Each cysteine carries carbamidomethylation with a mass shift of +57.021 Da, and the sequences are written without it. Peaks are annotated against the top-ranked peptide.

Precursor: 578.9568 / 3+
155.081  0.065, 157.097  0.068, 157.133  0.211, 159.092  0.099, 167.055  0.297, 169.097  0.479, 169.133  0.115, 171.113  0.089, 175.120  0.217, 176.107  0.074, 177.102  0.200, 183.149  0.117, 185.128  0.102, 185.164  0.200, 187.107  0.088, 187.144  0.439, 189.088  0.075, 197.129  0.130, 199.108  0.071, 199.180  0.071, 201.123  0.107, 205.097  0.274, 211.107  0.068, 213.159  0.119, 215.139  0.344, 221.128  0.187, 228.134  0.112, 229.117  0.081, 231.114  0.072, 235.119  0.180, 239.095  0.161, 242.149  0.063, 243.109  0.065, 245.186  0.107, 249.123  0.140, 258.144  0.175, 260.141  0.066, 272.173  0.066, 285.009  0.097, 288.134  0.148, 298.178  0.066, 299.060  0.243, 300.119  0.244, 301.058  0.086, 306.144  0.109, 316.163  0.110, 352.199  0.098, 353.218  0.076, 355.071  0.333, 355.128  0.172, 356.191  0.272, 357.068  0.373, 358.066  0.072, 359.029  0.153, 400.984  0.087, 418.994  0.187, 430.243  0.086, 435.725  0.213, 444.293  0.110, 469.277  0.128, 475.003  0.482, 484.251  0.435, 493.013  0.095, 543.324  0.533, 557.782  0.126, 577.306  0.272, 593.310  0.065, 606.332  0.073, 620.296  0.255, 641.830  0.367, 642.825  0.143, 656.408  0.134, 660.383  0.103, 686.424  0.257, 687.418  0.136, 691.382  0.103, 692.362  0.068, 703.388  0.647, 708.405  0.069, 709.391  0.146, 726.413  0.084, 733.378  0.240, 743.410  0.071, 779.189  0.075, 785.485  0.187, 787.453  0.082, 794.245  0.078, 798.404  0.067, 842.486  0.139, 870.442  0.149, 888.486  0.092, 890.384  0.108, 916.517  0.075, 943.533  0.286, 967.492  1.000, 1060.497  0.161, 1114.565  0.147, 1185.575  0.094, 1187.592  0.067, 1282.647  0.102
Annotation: 967.492 y8, 484.251 y8(2+), 641.830 y11(2+), 205.097 b2, 620.296 y5, 733.378 y6, 175.120 y1, 435.725 y7(2+), 177.102 a2, 870.442 y7, 288.134 int GFT-H2O, 1114.565 y9, 557.782 y9(2+), 316.163 int PAF, 306.144 int GFT, 1282.647 y11, 159.092 imm W, 1185.575 y10, 692.362 y12(2+), 593.310 y10(2+)
Matches:
1. FGFTPAFPHLAMGWR, probability 0.99
Mods: none
Chemical formula: C85H115N21O17S
Calculated mass: 1733.8501 Da
Explained intensity: 26%
Bonds covered: 10 of 14
Protein: Sulfide-quinone reductase (sqr, O67931)
Organism: Aquifex aeolicus
Stretches of unproven order: F1-G2, A11-W14

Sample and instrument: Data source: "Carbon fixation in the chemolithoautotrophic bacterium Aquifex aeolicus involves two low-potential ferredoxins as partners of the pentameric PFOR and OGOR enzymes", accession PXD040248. The sample was taken from Aquifex aeolicus. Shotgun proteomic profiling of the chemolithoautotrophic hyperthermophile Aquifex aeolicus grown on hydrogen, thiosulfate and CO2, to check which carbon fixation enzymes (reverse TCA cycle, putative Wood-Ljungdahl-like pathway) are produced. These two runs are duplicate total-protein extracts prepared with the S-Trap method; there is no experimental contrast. Recorded for this sample: strain: VF5; material: cells; medium: SME mineral medium with thiosulfate under H2/CO2; time: late exponential phase; extract: total protein extract (5% SDS), S-Trap digestion. Digestion: trypsin. Fragmentation by HCD; spectra measured on Q Exactive.